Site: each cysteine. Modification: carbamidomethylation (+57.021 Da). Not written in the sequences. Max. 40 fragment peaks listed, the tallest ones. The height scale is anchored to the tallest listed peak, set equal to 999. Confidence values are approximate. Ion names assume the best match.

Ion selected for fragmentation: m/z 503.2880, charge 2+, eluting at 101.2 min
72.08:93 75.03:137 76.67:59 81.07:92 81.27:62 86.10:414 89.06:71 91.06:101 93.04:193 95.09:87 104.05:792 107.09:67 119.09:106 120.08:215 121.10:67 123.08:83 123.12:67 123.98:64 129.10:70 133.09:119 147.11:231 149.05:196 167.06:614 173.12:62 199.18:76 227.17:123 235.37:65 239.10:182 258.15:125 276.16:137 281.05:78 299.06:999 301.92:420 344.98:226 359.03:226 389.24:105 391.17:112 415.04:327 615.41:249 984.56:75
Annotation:
y1 147.11
y2 276.16
y3 389.24
y5 615.41
b3 391.17
y1-H2O 129.10
y2-H2O 258.15
imm. L/I 86.10
imm. M 104.05
Top candidate: KDM[Oxidation]IILEK
Certainty: 0.98
Modifications: oxidation on M3
Chemical formula: C44H80N10O14S
Monoisotopic mass: 1004.5576 Da
Precursor error: +3.8 ppm
Bond coverage: 4 of 7
Protein: Mitochondrial calcium uniporter regulator 1 (MCUR1, Q96AQ8)
Organism: Homo sapiens
Precursor neutral mass: 1004.561 Da
Order not fixed by the main ion series: K1-M3

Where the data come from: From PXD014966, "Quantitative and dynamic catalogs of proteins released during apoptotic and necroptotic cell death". Source organism: Homo sapiens. The sample: time: 7 h; method: label-free. Protease: trypsin. Fragmentation was carried out by HCD.